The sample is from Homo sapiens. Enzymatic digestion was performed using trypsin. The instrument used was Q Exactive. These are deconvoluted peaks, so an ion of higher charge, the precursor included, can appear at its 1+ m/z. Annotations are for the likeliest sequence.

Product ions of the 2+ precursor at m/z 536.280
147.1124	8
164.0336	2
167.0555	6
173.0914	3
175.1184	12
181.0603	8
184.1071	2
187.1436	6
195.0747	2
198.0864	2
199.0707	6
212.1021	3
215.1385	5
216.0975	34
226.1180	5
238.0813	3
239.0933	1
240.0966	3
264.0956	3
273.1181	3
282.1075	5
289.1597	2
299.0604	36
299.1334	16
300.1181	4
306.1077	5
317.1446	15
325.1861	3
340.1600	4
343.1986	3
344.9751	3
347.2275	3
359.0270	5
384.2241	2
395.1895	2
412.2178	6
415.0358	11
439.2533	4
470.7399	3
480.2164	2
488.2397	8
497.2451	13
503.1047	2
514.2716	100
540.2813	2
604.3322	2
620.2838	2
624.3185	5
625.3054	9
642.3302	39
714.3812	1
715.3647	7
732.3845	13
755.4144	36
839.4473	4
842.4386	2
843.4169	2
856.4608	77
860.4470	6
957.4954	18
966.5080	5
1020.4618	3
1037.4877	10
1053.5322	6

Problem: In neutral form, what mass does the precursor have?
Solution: Mass (neutral) 1070.545 Da, computed as (m/z − 1.00728) × 2.

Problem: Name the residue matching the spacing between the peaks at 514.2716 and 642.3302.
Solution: Measured gap 128.0586 versus residue mass 128.0586: a match to glutamine (Q).

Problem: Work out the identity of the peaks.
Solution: 514.2716 (y4), 856.4608 (y7), 642.3302 (y5), 755.4144 (y6), 216.0975 (b2), 299.1334 (b3-H2O), 317.1446 (b3), 497.2451 (y4-NH3), 175.1184 (y1), 625.3054 (y5-NH3), 187.1436 (int TL-CO), 412.2178 (b4-H2O), 199.0707 (b2-NH3), 215.1385 (int TL), 226.1180 (int QP), 966.5080 (y8-H2O), 300.1181 (b3-NH3), 340.1600 (int PQN), 325.1861 (int QTL-H2O), 343.1986 (int QTL), 289.1597 (y2), 540.2813 (b5-H2O), 198.0864 (b2-H2O)

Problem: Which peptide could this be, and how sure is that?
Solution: SQTLQPQNR
Match confidence: 0.99

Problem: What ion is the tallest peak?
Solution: It is y4 at m/z 514.2716: the last 4 residues (PQNR), charge 1+.

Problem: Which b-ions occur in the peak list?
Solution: b2 and b3.

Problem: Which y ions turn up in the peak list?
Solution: y1, y2, y4, y5, y6 and y7.

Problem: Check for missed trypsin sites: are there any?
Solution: Missed cleavages: none.